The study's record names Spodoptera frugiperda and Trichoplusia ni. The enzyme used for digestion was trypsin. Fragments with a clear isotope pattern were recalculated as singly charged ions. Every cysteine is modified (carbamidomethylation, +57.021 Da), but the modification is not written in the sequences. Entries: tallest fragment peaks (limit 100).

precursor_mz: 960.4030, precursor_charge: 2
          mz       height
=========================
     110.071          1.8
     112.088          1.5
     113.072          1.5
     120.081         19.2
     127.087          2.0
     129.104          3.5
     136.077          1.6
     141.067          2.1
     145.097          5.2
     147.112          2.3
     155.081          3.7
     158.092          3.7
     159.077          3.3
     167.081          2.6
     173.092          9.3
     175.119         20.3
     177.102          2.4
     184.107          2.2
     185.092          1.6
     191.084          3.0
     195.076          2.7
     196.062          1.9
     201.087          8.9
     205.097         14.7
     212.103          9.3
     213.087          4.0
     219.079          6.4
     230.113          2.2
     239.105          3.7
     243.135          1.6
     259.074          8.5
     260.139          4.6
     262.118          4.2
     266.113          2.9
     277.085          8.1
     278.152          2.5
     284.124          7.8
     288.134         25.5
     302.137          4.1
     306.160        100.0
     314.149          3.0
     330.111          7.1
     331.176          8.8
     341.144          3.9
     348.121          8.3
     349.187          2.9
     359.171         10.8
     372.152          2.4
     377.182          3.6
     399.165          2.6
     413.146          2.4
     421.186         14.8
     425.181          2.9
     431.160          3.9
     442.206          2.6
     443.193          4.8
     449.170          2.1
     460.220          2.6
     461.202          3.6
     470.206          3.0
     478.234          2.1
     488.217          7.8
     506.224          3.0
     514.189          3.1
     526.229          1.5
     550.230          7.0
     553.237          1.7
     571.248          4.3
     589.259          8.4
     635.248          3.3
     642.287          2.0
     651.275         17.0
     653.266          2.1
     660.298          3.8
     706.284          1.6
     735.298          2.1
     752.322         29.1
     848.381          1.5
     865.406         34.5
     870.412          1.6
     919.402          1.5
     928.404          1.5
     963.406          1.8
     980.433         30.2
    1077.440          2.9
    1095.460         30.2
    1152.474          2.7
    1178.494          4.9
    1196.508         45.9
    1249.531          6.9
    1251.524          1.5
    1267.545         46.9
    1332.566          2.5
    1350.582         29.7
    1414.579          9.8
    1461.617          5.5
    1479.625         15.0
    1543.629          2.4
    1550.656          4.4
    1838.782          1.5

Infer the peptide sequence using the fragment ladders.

For the precursor at m/z 960.4030 in charge state 2+, the neutral mass is 1918.791 Da.

For the y series, read from the C-terminus and start from water plus a proton (19.018):
y1 175.119: +156.101 = R
y2 306.160: +131.041 = M
y3 421.186: +115.026 = D
y4 550.230: +129.044 = E
y5 651.275: +101.045 = T
y6 752.322: +101.047 = T
y7 865.406: +113.084 = L/I
y8 980.433: +115.027 = D
y9 1095.460: +115.027 = D
y10 1196.508: +101.048 = T
y11 1267.545: +71.037 = A
y12 1414.579: +147.034 = M(+15.99)
y13 1543.629: +129.050 = E
The last y ion falls 376.17 short of MH+, which corresponds to residues left unassigned

We read the b series from the N-terminus, starting from a proton (1.007):
b2 205.097: +204.090 = perhaps F + G (order unknown)
b4 377.182: +172.085 = perhaps A + T (order unknown)
b5 506.224: +129.042 = E

From these steps alone: <204.090><172.085>EM(ox)ATDDLTTEDMR. L is written for L/I.

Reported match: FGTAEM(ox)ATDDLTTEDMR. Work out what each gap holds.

204.090: FG, 204.090 by calculation
172.085: TA, 172.085 by calculation
Total: 1918.792 Da calculated, 1918.791 Da from the precursor.

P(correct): 99%
Fragment ions:
Imm-R-NH3: 112.088
Imm-F: 120.081
internal GT-H2O: 141.067
internal TA-CO: 145.097
internal TA-H2O: 155.081
y1-NH3: 158.092
internal GT: 159.077
internal TA: 173.092
y1: 175.119
a2: 177.102
internal M(ox)A-CO: 191.084
internal AE: 201.087
b2: 205.097
internal GTA-H2O: 212.103
internal M(ox)A: 219.079
internal GTA: 230.113
internal EM(ox)-H2O: 259.074
internal EM(ox): 277.085
a3: 278.152
internal TAE-H2O: 284.124
b3-H2O: 288.134
internal TAE: 302.137
y2: 306.160
internal AEM(ox)-H2O: 330.111
internal AEM(ox): 348.121
a4: 349.187
b4-H2O: 359.171
b4: 377.182
y3: 421.186
internal TAEM(ox): 449.170
b5-H2O: 488.217
b5: 506.224
y4: 550.230
b6-CH4SO: 589.259
b6-H2O: 635.248
y5: 651.275
b7-CH4SO: 660.298
b7-H2O: 706.284
y6-NH3: 735.298
y6: 752.322
y7-NH3: 848.381
y7: 865.406
precursor-CH4SO++: 928.404
y8-NH3: 963.406
y8: 980.433
y9-H2O: 1077.440
y9: 1095.460
y10-H2O: 1178.494
y10: 1196.508
y11-H2O: 1249.531
b12-H2O: 1251.524
y11: 1267.545
y12-CH4SO: 1350.582
y12: 1414.579
y13-CH4SO: 1479.625
y13: 1543.629
y14-CH4SO: 1550.656